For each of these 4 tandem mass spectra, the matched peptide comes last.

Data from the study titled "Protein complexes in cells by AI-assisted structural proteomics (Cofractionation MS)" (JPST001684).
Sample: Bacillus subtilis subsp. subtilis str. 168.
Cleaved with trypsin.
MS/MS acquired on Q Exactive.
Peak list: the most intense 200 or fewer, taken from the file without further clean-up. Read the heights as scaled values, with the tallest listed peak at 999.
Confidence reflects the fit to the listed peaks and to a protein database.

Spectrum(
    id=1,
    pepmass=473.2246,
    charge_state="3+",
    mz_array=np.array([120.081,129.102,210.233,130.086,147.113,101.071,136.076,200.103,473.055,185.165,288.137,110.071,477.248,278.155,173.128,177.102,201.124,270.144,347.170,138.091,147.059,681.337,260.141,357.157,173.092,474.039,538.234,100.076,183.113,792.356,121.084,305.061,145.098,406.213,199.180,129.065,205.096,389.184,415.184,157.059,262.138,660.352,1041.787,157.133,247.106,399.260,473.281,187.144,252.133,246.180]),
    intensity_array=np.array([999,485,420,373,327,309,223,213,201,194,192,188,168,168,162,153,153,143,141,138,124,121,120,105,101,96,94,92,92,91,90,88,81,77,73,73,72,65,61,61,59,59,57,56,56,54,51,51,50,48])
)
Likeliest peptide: IC[+71.0371]SYAQGFAQMK - 0.90
Neutral mass: 1416.652 Da
Explained peaks:
immonium Q 101.071
immonium F 120.081
immonium F M+1 121.084
y1-H2O 129.102
y1-NH3 130.086
immonium Y 136.076
y1 147.113
int(GF-CO) 177.102
int(AQ) 200.103
int(GF) 205.096
a2 260.141
y2 278.155
b2 288.137
a3 347.170
b3-H2O 357.157
y3-NH3 389.184
y3 406.213
y4 477.248
b4 538.234
y6 681.337

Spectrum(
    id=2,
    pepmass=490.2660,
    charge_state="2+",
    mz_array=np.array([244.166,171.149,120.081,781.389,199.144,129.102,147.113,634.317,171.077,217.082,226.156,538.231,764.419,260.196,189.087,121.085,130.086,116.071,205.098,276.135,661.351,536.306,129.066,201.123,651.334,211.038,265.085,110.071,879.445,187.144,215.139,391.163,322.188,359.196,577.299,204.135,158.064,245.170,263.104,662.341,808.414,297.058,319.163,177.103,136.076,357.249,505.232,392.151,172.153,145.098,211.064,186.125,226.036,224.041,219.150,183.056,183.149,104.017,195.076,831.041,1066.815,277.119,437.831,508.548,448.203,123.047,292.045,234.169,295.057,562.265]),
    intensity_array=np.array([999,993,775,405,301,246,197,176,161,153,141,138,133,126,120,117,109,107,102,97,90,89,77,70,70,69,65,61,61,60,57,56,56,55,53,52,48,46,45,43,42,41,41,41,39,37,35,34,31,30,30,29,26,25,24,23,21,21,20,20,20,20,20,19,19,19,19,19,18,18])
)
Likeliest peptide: VVFGAFDPK - 0.99
Calculated monoisotopic mass: 978.5175 Da
Backbone bonds with an ion: 6 of 8
Neutral mass: 978.517 Da
Explained peaks:
immonium F 120.081
immonium F M+1 121.085
int(GA) 129.066
y1-H2O 129.102
y1-NH3 130.086
y1 147.113
a2 171.149
a2 M+1 172.153
int(FG-CO) 177.103
b2 199.144
int(FG) 205.098
y2-H2O 226.156
y2 244.166
y2 M+1 245.170
int(FD) 263.104
int(FGA) 276.135
y3 359.196
int(GAFD) 391.163
y5 577.299
y6 634.317
y7 781.389

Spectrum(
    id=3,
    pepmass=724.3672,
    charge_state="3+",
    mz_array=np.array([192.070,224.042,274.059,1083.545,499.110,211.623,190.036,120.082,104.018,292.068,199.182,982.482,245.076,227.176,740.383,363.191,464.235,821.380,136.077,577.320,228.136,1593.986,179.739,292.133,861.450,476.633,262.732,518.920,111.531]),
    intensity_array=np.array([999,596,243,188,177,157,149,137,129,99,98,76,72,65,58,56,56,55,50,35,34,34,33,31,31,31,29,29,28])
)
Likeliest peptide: LLDEVGSFVQTGGQYLTSEK - 0.90
Calculated monoisotopic mass: 2170.0794 Da
Backbone bonds with an ion: 8 of 19
Neutral mass: 2170.080 Da
Explained peaks:
immonium F 120.082
immonium Y 136.077
a2 199.182
b2 227.176
y3 363.191
y4 464.235
y5 577.320
y6 740.383
b8 861.450
y9 982.482
y10 1083.545

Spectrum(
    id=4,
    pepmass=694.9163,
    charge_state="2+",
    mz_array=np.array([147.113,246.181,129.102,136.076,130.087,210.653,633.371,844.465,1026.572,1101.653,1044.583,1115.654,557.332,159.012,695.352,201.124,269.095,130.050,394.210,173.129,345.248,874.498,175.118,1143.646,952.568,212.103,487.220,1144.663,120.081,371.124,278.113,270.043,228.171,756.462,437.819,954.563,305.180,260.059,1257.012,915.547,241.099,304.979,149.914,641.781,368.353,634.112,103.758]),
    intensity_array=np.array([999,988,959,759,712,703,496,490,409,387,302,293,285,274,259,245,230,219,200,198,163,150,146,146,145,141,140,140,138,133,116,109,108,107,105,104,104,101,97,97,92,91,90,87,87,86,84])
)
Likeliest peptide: RLYSLPNVTVVK - 0.90
Calculated monoisotopic mass: 1387.8187 Da
Backbone bonds with an ion: 5 of 11
Neutral mass: 1387.818 Da
Explained peaks:
y1-H2O 129.102
y1-NH3 130.087
immonium Y 136.076
y1 147.113
int(SL-CO) 173.129
int(SL) 201.124
int(PN) 212.103
y2-H2O 228.171
y2 246.181
y3 345.248
b5 633.371
y7 756.462
b7 844.465
b9-H2O 1026.572
b9 1044.583
a10 1115.654
b10 1143.646